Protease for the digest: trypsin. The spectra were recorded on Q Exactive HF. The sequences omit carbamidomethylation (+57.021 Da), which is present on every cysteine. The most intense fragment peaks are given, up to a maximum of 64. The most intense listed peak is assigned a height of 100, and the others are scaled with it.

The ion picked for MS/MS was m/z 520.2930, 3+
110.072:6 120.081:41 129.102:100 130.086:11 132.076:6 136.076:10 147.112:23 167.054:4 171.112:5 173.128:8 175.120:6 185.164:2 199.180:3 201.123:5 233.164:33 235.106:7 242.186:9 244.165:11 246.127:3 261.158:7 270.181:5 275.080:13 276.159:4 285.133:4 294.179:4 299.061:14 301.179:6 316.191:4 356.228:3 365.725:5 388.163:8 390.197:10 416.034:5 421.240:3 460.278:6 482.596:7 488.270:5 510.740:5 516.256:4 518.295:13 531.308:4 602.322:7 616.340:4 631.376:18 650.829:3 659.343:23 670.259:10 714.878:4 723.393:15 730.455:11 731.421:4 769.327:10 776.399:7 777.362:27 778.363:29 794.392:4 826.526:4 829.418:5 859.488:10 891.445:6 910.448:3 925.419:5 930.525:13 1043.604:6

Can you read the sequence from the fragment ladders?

The precursor at m/z 520.2930, charge 3+, has a neutral mass of 1557.857 Da.

y series, read from the C-terminus, beginning at water plus a proton (19.018):
y1 147.112: +128.094 = K
y2 276.159: +129.047 = E
y3 390.197: +114.038 = N
y4 518.295: +128.098 = K
y5 631.376: +113.081 = L/I
y6 730.455: +99.079 = V
y7 859.488: +129.033 = E
y8 930.525: +71.037 = A
y9 1043.604: +113.079 = L/I
Remaining mass between the last y ion and MH+: 515.26 = residues not identified by this step

From the N-terminus, the b series, with one proton (1.007) as its origin:
b2 242.186: +241.179 = a gap that could be K + L/I
b3 356.228: +114.042 = N
b4 516.256: +160.028 = C(+57.02)
b? 829.418: +313.162 = residues not identified by this step

Together the steps give (241.179 Da)NCLAEVLKNEK, with each open stretch written as its mass. L is written for L/I.

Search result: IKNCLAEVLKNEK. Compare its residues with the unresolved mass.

The gap of 241.179 is IK, calculated 241.179.
Whole peptide: calculated 1557.855 Da, measured 1557.857.

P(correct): 99%
Annotated peaks:
m/z 129.10: y1-H2O
m/z 147.11: y1
m/z 659.34: y11++
m/z 631.38: y5
m/z 723.39: y12++
m/z 930.53: y8
m/z 518.30: y4
m/z 130.09: y1-NH3
m/z 730.46: y6
m/z 390.20: y3
m/z 859.49: y7
m/z 242.19: b2
m/z 388.16: internal-NCL
m/z 482.60: y12+++
m/z 602.32: y10++
m/z 1043.60: y9
m/z 829.42: b7
m/z 365.73: y6++
m/z 516.26: b4
m/z 276.16: y2
m/z 316.19: y5++
m/z 714.88: y12-NH3++
m/z 421.24: y7-H2O++
m/z 650.83: y11-NH3++
m/z 356.23: b3